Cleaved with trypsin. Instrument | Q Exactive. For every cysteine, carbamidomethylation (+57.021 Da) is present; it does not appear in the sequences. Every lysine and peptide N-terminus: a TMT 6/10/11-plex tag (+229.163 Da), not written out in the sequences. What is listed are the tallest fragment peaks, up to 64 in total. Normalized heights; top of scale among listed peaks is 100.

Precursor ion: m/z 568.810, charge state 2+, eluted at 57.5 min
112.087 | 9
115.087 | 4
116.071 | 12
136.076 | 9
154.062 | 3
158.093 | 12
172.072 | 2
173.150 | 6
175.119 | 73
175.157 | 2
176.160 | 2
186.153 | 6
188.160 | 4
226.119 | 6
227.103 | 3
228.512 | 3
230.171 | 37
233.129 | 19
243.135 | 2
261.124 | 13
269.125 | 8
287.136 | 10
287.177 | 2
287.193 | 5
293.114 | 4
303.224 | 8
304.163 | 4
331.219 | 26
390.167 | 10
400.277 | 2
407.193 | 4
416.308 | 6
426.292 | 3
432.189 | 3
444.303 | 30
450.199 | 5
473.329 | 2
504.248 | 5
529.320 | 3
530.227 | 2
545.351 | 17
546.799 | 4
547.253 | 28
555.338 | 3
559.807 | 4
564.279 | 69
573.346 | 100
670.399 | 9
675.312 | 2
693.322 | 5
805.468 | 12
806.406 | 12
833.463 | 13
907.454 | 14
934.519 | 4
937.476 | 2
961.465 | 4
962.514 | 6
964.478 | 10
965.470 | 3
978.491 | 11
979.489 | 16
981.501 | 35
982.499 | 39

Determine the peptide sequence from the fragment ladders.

The precursor at m/z 568.810 with charge 2+ has a neutral mass of 1135.605 Da.

y ions read from the C-terminal end; the starting point is water plus a proton (19.018):
y1 175.119: +156.101 = R
y2 304.163: +129.044 = E
y4 564.279: +260.116 = possibly L/I + M(+15.99), or P + Y
y5 693.322: +129.043 = E
y6 806.406: +113.084 = L/I
From the last y ion to the intact peptide (MH+): 330.21 = T with the terminal +229.16

The b-ion series, read from the N-terminus, with a start of 1.007 (one proton):
b1 331.219: +330.212 = T with the terminal +229.16
b2 444.303: +113.084 = L/I
b3 573.346: +129.043 = E
b4 670.399: +97.053 = P
b5 833.463: +163.064 = Y
b6 962.514: +129.051 = E
What remains between the final b ion and the whole peptide (MH+, less water)? 156.09 = R

Match: TLEPYER, calculated mass 1135.608 Da. The ladders do not distinguish L from I.

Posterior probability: 0.99
Matched peaks:
ion	m/z
y1	175.12
y2	304.16
y4	564.28
y5	693.32
y6	806.41
b1	331.22
b2	444.30
b3	573.35
b4	670.40
b5	833.46
b6	962.51
y1-NH3	158.09
y2-NH3	287.14
y3-NH3	450.20
y4-NH3	547.25
y5-H2O	675.31
b2-H2O	426.29
b3-H2O	555.34
a1	303.22
a2	416.31
a3	545.35
a5	805.47
precursor-H2O²⁺	559.81
int EP	227.10
int PY-CO	233.13
int LE	243.14
int PY	261.12
int YE	293.11
int EPY	390.17
imm(R-NH3)	112.09
imm(Y)	136.08
intact tag	230.17